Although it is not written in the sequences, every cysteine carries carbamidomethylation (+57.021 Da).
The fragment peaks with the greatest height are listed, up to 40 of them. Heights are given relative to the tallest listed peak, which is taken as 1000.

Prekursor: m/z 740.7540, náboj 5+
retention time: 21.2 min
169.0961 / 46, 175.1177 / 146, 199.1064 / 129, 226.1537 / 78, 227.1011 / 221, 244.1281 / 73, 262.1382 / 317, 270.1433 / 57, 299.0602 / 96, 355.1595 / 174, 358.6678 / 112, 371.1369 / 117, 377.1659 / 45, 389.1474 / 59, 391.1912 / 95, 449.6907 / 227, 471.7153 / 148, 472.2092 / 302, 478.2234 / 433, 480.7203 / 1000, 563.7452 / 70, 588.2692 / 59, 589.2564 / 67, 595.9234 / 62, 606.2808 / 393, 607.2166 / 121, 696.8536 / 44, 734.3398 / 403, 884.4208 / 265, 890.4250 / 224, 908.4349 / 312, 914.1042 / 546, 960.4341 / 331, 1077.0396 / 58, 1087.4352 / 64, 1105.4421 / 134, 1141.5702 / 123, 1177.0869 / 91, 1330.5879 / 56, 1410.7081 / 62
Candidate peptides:
1. EMQAESKGDEPKPATPIASERVDTTAPEQQSTDR | 0.90
Modifications: none
Error: +0.2 ppm
Cleavages seen: 10 of 33
Protein match: Sec-independent protein translocase protein TatA (tatA, A0QZ40)
Protein positions: 45-78
Protein's organism: Mycolicibacterium smegmatis
Measured neutral mass: 3698.734 Da
Residues the ladder does not order: E1-Q3, A4-E10, P11-K12, P13-T25, P27-E28, T32-D33
Ion assignments:
169.0961 / 46 "internal PA", 175.1177 / 146 "y1", 199.1064 / 129 "internal TP", 226.1537 / 78 "internal PK", 227.1011 / 221 "internal EP", 244.1281 / 73 "unknown", 262.1382 / 317 "unknown", 270.1433 / 57 "internal PAT", 299.0602 / 96 "unknown", 355.1595 / 174 "internal PEQ", 358.6678 / 112 "y6-H2O 2+", 371.1369 / 117 "b3-H2O", 377.1659 / 45 "unknown", 389.1474 / 59 "b3", 391.1912 / 95 "y3", 449.6907 / 227 "unknown", 471.7153 / 148 "y8-H2O 2+", 472.2092 / 302 "y8-NH3 2+", 478.2234 / 433 "y4", 480.7203 / 1000 "y8 2+", 563.7452 / 70 "unknown", 588.2692 / 59 "y5-H2O", 589.2564 / 67 "y5-NH3", 595.9234 / 62 "unknown", 606.2808 / 393 "y5", 607.2166 / 121 "unknown", 696.8536 / 44 "unknown", 734.3398 / 403 "y6", 884.4208 / 265 "unknown", 890.4250 / 224 "b25 3+", 908.4349 / 312 "unknown", 914.1042 / 546 "b26 3+", 960.4341 / 331 "y8", 1077.0396 / 58 "unknown", 1087.4352 / 64 "b10-H2O", 1105.4421 / 134 "b10", 1141.5702 / 123 "unknown", 1177.0869 / 91 "unknown", 1330.5879 / 56 "b12", 1410.7081 / 62 "unknown"

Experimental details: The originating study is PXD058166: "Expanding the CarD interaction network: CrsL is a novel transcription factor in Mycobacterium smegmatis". The material is from Mycolicibacterium smegmatis. FLAG pull-downs were used to find interaction partners of the essential transcription factor CarD and of ApeB in Mycobacterium smegmatis. Eluates from CarD-FLAG, ApeB-FLAG and untagged wild-type strains were analysed at exponential and stationary growth phase, one run each. Experimental condition: material: cells; genotype: CarD-FLAG; treatment: anhydrotetracycline induction; dose: 1 ng/mL anhydrotetracycline; time: stationary phase (24 h); medium: Middlebrook 7H9 with 0.2% glycerol and 0.05% Tween 80; extract: anti-FLAG immunoprecipitation eluate. Digestion protease: trypsin. MS instrument: Orbitrap Fusion Lumos | fragmentation: HCD.